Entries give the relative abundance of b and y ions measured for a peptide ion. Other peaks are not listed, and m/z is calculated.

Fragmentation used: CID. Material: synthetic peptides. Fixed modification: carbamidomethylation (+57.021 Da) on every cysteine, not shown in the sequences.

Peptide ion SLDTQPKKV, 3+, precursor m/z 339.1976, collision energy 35
118.086(5) <y1>
187.642(1) <y3(2+)>
201.123(599) <b2>
236.168(7) <y4(2+)>
246.181(11) <y2>
300.197(9) <y5(2+)>
316.150(58) <b3>
374.276(2) <y3>
385.706(4) <b7(2+)>
408.235(999) <y7(2+)>
417.198(3) <b4>
449.753(9) <b8(2+)>
464.777(207) <y8(2+)>
471.329(43) <y4>
545.257(1) <b5>
599.388(6) <y5>
642.309(1) <b6>
700.435(1) <y6>
815.462(1) <y7>

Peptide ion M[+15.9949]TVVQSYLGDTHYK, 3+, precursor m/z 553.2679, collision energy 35
249.090(189) <b2>
274.645(42) <y4(2+)>
310.176(155) <y2>
332.158(14) <y5(2+)>
348.159(97) <b3>
360.669(119) <y6(2+)>
417.211(195) <y7(2+)>
447.227(60) <b4>
447.235(60) <y3>
498.743(160) <y8(2+)>
548.283(40) <y4>
575.286(28) <b5>
606.288(334) <y10(2+)>
655.822(720) <y11(2+)>
662.318(67) <b6>
663.310(124) <y5>
674.814(16) <b12(2+)>
705.357(854) <y12(2+)>
720.331(999) <y6>
755.880(295) <y13(2+)>
756.345(295) <b13(2+)>
825.381(124) <b7>
833.415(396) <y7>
996.479(28) <y8>
1083.510(38) <y9>
1110.514(9) <b10>
1211.561(2) <b11>
1211.569(2) <y10>

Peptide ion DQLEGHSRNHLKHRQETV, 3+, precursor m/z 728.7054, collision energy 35
219.134(9) <y2>
244.093(159) <b2>
357.177(87) <b3>
384.170(8) <b7(2+)>
385.201(46) <y6(2+)>
449.249(50) <y7(2+)>
462.220(13) <b8(2+)>
476.235(9) <y4>
486.219(59) <b4>
505.791(115) <y8(2+)>
519.242(27) <b9(2+)>
543.241(12) <b5>
574.320(221) <y9(2+)>
587.771(507) <b10(2+)>
631.342(48) <y10(2+)>
632.336(253) <y5>
644.313(530) <b11(2+)>
680.300(157) <b6>
708.361(522) <b12(2+)>
709.392(143) <y11(2+)>
752.908(187) <y12(2+)>
769.395(826) <y6>
776.890(12) <b13(2+)>
821.438(319) <y13(2+)>
849.948(715) <y14(2+)>
854.941(121) <b14(2+)>
897.490(804) <y7>
914.470(995) <y15(2+)>
923.433(54) <b8>
971.012(999) <y16(2+)>
983.491(56) <b16(2+)>
1010.574(171) <y8>
1034.015(41) <b17(2+)>
1037.476(87) <b9>
1147.633(40) <y9>
1174.535(71) <b10>
1261.676(23) <y10>
1287.619(25) <b11>
1415.714(15) <b12>